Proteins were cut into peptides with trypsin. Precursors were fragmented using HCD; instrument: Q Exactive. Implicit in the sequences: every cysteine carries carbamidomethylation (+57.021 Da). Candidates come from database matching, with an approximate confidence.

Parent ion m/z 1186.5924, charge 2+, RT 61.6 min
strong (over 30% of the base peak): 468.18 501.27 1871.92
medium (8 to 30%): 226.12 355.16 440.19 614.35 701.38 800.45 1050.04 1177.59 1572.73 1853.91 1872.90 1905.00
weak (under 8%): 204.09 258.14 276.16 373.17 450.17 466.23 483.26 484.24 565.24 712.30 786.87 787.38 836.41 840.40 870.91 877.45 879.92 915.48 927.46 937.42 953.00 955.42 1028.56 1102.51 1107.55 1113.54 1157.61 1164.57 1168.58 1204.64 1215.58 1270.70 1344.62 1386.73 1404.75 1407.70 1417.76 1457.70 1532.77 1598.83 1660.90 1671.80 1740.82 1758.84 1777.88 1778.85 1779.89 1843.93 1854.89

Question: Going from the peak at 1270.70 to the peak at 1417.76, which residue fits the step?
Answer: The gap equals 147.06 and corresponds to phenylalanine (F), which has a residue mass of 147.07.

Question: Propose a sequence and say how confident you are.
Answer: TGDGHPFKDFLELDVSLPQEK
Posterior probability: 99%
Runners-up: n/a

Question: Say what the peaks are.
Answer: 226.12 is internal PQ | 258.14 is y2-18 | 276.16 is y2 | 355.16 is internal PQE | 440.19 is a5 | 450.17 is b5-18 | 468.18 is b5 | 483.26 is y4-18 | 484.24 is y4-17 | 501.27 is y4 | 565.24 is b6 | 614.35 is y5 | 701.38 is y6 | 712.30 is b7 | 786.87 is b14^2 | 800.45 is y7 | 836.41 is b15^2 | 840.40 is b8 | 870.91 is b16-18^2 | 879.92 is b16^2 | 915.48 is y8 | 927.46 is b17-18^2 | 937.42 is b9-18 | 953.00 is y16^2 | 955.42 is b9 | 1028.56 is y9 | 1050.04 is y18^2 | 1107.55 is y19^2 | 1113.54 is b20^2 | 1157.61 is y10 | 1177.59 is precursor-18^2 | 1215.58 is b11 | 1270.70 is y11 | 1344.62 is b12 | 1417.76 is y12 | 1457.70 is b13 | 1532.77 is y13 | 1572.73 is b14 | 1660.90 is y14 | 1671.80 is b15 | 1740.82 is b16-18 | 1758.84 is b16 | 1843.93 is a17 | 1853.91 is b17-18 | 1854.89 is b17-17 | 1871.92 is b17 | 1905.00 is y16